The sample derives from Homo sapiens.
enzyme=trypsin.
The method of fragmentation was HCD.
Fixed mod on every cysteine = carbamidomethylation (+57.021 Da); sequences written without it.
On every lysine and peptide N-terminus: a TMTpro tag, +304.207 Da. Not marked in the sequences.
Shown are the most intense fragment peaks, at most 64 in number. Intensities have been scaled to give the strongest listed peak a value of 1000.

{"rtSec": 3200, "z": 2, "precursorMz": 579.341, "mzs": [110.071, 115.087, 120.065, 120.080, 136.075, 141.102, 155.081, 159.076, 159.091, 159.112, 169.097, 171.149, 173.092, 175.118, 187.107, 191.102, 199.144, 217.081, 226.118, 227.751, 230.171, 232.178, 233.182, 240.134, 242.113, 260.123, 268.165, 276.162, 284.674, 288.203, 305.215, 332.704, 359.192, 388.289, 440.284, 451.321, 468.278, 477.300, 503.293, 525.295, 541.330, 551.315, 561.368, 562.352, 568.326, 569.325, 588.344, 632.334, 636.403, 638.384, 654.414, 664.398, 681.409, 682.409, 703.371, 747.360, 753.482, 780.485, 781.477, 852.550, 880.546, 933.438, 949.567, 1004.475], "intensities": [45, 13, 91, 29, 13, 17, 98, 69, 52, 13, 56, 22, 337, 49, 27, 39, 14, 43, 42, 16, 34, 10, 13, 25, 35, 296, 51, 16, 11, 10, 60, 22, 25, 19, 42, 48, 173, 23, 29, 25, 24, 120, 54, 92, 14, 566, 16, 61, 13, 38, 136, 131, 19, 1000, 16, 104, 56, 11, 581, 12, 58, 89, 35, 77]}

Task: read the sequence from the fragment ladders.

The precursor appears at m/z 579.341 with charge 2+; its neutral mass is 1156.667 Da.

The b series goes from the N-terminus, and its starting value is a proton (1.007):
b1 468.278: +467.271 = Y with the terminal +304.21
b2 569.325: +101.047 = T
b3 682.409: +113.084 = L/I
b4 781.477: +99.068 = V
b5 880.546: +99.069 = V
Difference between MH+ less water and the last b ion: 259.12 = a gap consistent with C(+57.02) + V, or M + Q

So far the sequence reads YTLVV{259.12}, with masses in place of the unread parts. Read L as L or I.

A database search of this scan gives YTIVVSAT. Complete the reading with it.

SAT accounts for the 259.12 gap (calc. 259.117).
The peptide's calculated mass is 1156.666 Da.

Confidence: near certain
Labelled peaks: 682.409 is b_3 | 781.477 is b_4 | 569.325 is b_2 | 173.092 is y_2-H2O | 260.123 is y_3-H2O | 468.278 is b_1 | 654.414 is a_3 | 664.398 is b_3-H2O | 551.315 is b_2-H2O | 120.065 is y_1 | 159.076 is int(SA) | 305.215 is whole tag | 880.546 is b_5 | 169.097 is int(VS-H2O) | 753.482 is a_4 | 440.284 is a_1 | 191.102 is y_2 | 949.567 is b_6-H2O | 187.107 is int(VS) | 359.192 is y_4-H2O | 541.330 is a_2 | 171.149 is int(VV-CO) | 199.144 is int(VV) | 159.112 is int(VS-CO) | 136.075 is Y immonium | 852.550 is a_5